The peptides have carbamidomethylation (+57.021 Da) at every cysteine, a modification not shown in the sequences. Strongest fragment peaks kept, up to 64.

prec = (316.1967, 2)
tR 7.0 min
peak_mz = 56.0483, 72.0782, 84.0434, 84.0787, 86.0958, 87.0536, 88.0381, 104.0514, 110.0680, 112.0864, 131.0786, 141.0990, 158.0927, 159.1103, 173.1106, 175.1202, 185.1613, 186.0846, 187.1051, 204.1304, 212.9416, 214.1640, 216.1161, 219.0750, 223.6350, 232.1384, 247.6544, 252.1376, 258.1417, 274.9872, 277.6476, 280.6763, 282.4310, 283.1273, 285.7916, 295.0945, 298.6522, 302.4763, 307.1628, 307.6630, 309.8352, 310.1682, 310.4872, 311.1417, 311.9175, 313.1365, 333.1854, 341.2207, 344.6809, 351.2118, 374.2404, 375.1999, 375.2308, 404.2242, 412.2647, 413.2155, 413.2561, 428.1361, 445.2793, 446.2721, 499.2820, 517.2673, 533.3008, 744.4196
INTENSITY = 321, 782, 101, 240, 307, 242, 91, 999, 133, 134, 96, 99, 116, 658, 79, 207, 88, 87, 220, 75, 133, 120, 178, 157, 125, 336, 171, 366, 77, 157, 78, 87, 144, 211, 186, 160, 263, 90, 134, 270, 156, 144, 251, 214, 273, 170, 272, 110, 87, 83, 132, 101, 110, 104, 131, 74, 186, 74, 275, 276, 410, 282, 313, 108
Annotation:
- V immonium, 72.0782
- K-NH3 immonium, 84.0787
- a2, 159.1103
- b2, 187.1051
- y2, 204.1304
- b3, 258.1417
- y4, 374.2404
- y5, 445.2793
Best match: SVAAVGK
Chance of being right: 0.65
Precursor neutral mass: 630.379 Da

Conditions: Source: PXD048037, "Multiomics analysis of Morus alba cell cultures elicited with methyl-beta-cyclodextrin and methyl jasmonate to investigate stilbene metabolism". Sample from Morus alba. Sample details: material: suspension culture cells; extract: total protein, phenol extraction, tryptic digest. Peptides were generated by digestion with trypsin. MS/MS on 6550 iFunnel Q-TOF LC/MS, fragmentation by CID.